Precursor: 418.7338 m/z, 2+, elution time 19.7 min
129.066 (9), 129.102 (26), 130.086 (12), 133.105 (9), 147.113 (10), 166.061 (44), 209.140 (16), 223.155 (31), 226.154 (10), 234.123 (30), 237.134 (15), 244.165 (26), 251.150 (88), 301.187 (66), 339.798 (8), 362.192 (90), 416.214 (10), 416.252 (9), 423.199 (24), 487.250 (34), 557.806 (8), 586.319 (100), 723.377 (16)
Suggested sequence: LHVAN[+0.9840]GPK
ID confidence: 99%
Modified residues: deamidation on N5
Calculated monoisotopic mass: 835.4552 Da
Precursor mass error: -2.6 ppm
Residues whose order the peaks leave open: none
Fragment annotation:
129.066 9 ?
129.102 26 y1-H2O
130.086 12 y1-NH3
133.105 9 ?
147.113 10 y1
166.061 44 ?
209.140 16 int. HV-CO
223.155 31 a2
226.154 10 y2-H2O
234.123 30 ?
237.134 15 int. HV
244.165 26 y2
251.150 88 b2
301.187 66 y3
339.798 8 ?
362.192 90 y7++
416.214 10 y4
416.252 9 ?
423.199 24 int. HVAN[+0.9840]
487.250 34 y5
557.806 8 ?
586.319 100 y6
723.377 16 y7

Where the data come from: Taxonomy: Marchantia polymorpha. Cleaved with trypsin. Run on Orbitrap Exploris 480, fragmented with HCD.